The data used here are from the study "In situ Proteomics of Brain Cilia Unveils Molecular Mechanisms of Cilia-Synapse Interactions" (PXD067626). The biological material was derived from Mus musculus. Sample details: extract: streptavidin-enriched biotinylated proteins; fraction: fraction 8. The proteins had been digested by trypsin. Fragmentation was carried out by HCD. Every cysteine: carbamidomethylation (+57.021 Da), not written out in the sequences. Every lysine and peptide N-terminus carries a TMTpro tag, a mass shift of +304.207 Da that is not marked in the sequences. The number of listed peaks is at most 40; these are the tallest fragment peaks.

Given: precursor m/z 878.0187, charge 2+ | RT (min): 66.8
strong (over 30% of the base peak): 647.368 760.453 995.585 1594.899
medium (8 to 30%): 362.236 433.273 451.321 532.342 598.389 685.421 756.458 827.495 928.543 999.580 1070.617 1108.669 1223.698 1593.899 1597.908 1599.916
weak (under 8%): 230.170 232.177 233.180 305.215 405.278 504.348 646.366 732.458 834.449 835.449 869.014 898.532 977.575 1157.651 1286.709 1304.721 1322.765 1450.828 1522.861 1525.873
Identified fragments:
mz,ion
305.215,tag ion
362.236,b1
405.278,a2
433.273,b2
451.321,y1
504.348,a3
532.342,b3
598.389,y2
647.368,b4
685.421,y3
732.458,a5
756.458,y4
760.453,b5
827.495,y5
869.014,p-H2O++
898.532,y6
928.543,b7
977.575,y7-H2O
995.585,y7
999.580,b8
1070.617,b9
1108.669,y8
1157.651,b10
1223.698,y9
1286.709,b11-H2O
1304.721,b11
1322.765,y10
Best candidate: GAVDIPAAASFK (confidence 0.99)
Precursor error: +0.3 ppm; Intensity explained: 78%; Cleavages seen: 11 of 11; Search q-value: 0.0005; From protein: Bifunctional purine biosynthesis protein ATIC (Atic, Q9CWJ9); Position in protein: 255-266; Protein's organism: Mus musculus; Order taken from the database: none